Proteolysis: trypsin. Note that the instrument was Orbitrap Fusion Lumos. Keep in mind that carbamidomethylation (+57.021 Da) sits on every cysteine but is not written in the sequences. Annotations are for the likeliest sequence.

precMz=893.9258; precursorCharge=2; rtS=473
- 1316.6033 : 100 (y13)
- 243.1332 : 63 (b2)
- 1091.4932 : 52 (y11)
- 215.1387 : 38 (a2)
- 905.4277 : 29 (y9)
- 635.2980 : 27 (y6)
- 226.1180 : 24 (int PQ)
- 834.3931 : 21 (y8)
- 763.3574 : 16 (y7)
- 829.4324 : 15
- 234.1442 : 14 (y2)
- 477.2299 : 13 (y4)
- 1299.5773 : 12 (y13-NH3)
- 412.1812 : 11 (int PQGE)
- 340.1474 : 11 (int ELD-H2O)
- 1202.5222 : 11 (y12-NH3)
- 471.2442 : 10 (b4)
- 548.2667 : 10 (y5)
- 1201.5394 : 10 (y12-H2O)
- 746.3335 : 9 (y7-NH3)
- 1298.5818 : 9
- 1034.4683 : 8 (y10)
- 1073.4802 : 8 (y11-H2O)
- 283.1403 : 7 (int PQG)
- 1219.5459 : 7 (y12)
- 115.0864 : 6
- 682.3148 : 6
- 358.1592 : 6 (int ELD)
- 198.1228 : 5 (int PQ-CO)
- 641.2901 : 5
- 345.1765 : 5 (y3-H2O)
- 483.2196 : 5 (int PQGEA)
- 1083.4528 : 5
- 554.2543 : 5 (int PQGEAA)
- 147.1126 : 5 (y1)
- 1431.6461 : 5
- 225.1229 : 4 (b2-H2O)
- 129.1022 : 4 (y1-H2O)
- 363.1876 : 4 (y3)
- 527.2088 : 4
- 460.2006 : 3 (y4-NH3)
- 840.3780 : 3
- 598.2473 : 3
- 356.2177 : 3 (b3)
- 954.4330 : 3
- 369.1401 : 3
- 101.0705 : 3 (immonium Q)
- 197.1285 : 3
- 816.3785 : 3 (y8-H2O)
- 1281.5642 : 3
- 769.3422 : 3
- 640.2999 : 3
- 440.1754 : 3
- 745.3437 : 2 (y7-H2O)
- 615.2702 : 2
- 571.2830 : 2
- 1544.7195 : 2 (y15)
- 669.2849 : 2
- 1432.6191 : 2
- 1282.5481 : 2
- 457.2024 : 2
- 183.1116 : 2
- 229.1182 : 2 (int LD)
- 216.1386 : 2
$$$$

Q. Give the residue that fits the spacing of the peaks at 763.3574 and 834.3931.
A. It works out to 71.0357, which fits alanine (A) (residue mass 71.0371).

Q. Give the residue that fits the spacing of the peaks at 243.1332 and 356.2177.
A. A gap of 113.0845 fits leucine or isoleucine (L/I), residue mass 113.0841.

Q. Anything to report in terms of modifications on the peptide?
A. No, none to report.

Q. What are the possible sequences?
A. IELDPQGEAAQSANESK
Posterior probability: 0.99